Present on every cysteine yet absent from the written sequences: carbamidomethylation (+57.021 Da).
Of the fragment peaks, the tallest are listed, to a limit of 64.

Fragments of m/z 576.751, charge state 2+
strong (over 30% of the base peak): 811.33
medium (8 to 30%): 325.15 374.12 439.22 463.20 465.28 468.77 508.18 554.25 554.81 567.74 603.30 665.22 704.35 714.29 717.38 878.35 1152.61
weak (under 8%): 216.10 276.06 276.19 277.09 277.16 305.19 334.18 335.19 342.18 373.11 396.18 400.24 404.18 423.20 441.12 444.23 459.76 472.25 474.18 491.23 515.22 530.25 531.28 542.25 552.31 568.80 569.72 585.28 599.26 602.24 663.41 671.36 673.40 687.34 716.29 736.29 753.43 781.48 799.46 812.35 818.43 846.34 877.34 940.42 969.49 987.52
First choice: [+27.9949]-NAKPCDYEK
Match confidence: likely
Precursor neutral mass: 1151.487 Da
Assigned peaks: {"b3-NH3+": 325.15, "b3+": 342.18, "b4+": 439.22, "y4+": 554.25, "precursor-H2O++": 567.74, "b5+": 599.26, "int PCDYE": 665.22, "b6+": 714.29, "y6+": 811.33, "b7+": 877.34}

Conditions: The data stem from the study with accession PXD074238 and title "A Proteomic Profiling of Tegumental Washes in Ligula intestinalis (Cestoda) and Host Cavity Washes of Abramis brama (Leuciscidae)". Protein cleavage by trypsin. The data come from timsTOF Pro.